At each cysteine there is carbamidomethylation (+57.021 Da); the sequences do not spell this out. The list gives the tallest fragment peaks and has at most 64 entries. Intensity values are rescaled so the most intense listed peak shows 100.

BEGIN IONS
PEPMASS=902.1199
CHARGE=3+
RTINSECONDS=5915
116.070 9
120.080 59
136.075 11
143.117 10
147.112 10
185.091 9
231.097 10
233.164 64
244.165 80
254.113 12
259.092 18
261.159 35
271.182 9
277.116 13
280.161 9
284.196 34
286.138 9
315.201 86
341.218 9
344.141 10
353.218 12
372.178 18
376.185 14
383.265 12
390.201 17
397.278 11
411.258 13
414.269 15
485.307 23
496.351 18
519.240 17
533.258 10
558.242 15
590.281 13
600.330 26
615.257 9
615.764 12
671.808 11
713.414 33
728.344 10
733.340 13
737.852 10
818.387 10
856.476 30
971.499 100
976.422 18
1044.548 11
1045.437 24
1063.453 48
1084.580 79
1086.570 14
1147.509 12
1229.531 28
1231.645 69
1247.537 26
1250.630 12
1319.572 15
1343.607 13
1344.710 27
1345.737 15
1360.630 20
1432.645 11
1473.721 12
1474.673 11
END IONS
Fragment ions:
147.112  y1
244.165  y2
315.201  y3
414.269  y4
485.307  y5
600.330  y6
713.414  y7
856.476  y8
971.499  y9
1084.580  y10
1231.645  y11
261.159  b2
390.201  b3
519.240  b4
590.281  b5
733.340  b6
976.422  b8
1063.453  b9
1247.537  b11
1360.630  b12
1473.721  b13
1045.437  b9-H2O
1229.531  b11-H2O
1343.607  b12-NH3
233.164  a2
185.091  internal SP
231.097  internal EE-CO
259.092  internal EE
277.116  internal FE
286.138  internal DAV
372.178  internal IDE(+14.02)
376.185  internal FID
411.258  internal PSII
120.080  immonium F
Top candidate: IFEEAE(+14.02)ENSPSIIFIDE(+14.02)IDAVAPK (likely); alternatively IFEE(+14.02)AEENSPSIIFIDE(+14.02)IDAVAPK (unlikely); alternatively IFEEAEE(+14.02)NSPSIIFIDE(+14.02)IDAVAPK (unlikely)

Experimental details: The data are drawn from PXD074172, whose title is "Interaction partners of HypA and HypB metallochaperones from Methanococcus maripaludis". Sampled organism(s): Methanococcus maripaludis. Sample conditions: material: Strep-Tactin affinity-purified protein complexes. Proteins were subjected to digestion with trypsin. Recorded on Orbitrap Fusion Lumos.